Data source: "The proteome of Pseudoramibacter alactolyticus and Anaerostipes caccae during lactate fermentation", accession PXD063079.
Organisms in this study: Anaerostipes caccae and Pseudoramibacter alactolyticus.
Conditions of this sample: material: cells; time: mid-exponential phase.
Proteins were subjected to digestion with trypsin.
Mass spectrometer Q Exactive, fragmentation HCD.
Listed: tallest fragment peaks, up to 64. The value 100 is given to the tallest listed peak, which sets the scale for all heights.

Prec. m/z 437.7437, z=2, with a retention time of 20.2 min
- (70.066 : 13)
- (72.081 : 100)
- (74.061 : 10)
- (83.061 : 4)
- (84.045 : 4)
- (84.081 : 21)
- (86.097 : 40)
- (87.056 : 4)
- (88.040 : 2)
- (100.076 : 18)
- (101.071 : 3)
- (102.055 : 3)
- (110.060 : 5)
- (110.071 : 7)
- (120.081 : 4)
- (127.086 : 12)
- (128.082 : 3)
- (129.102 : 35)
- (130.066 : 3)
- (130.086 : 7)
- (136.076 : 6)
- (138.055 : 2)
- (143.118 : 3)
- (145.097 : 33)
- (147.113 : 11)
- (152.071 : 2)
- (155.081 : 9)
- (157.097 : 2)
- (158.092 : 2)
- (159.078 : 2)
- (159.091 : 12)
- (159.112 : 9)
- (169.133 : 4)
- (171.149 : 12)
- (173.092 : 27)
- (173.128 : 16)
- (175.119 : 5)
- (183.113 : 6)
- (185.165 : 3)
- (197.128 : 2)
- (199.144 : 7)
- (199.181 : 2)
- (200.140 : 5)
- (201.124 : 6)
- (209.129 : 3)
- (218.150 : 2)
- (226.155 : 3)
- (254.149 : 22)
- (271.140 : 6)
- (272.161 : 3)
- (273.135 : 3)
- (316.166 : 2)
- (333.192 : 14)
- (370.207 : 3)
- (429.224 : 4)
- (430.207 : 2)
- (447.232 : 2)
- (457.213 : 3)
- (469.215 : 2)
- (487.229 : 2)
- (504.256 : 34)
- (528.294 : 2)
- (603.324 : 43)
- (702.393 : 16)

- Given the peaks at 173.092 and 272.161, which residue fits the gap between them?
  Here the gap is 99.069, a match for valine (V) with its residue mass of 99.068.

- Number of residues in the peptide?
  Its length is 8 residues.

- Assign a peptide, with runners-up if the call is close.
  ATVVGNWK
Posterior probability: 99%

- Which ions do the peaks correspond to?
  72.081 Imm-V | 74.061 Imm-T | 84.081 Imm-K-NH3 | 87.056 Imm-N | 129.102 y1-H2O | 130.086 y1-NH3 | 145.097 a2 | 147.113 y1 | 155.081 b2-H2O | 157.097 internal-VG | 159.091 Imm-W | 171.149 internal-VV-CO | 173.092 b2 | 173.128 internal-TV-CO | 183.113 internal-TV-H2O | 199.144 internal-VV | 201.124 internal-TV | 254.149 b3-H2O | 271.140 internal-VGN | 272.161 b3 | 316.166 y2-NH3 | 333.192 y2 | 370.207 internal-VVGN | 429.224 y3-H2O | 430.207 y3-NH3 | 447.232 y3 | 487.229 y4-NH3 | 504.256 y4 | 603.324 y5 | 702.393 y6

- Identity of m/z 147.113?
  The signal at m/z 147.113 corresponds to y1, namely the last residue (K), charge 1+.

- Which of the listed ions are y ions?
  y1, y2, y3, y4, y5 and y6.